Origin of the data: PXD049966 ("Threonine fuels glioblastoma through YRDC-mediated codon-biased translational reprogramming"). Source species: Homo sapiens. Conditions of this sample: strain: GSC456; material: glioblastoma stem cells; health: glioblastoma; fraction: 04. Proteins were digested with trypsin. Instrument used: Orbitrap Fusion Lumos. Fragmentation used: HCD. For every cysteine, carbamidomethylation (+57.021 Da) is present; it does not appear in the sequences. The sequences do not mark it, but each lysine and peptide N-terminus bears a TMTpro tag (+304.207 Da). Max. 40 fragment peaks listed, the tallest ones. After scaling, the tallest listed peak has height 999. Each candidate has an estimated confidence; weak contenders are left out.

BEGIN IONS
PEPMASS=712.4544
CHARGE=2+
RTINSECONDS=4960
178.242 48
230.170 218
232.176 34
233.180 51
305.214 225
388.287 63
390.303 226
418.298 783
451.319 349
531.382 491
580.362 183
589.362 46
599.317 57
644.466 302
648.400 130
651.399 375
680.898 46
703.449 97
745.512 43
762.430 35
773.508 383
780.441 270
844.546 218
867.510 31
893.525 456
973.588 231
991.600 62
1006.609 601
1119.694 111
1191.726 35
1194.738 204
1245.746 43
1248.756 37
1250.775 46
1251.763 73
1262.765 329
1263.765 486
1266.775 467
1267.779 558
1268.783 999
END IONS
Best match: LLLEAEK (confidence 0.80); or IILEAEK (confidence 0.15)
I/L variants: identical fragment masses.
Marked peaks (best match): 305.214 [intact tag], 390.303 [a1+], 418.298 [b1+], 451.319 [y1+], 531.382 [b2+], 580.362 [y2+], 644.466 [b3+], 651.399 [y3+], 703.449 [precursor-H2O++], 745.512 [a4+], 762.430 [y4-H2O+], 773.508 [b4+], 780.441 [y4+], 844.546 [b5+], 893.525 [y5+], 973.588 [b6+], 1006.609 [y6+]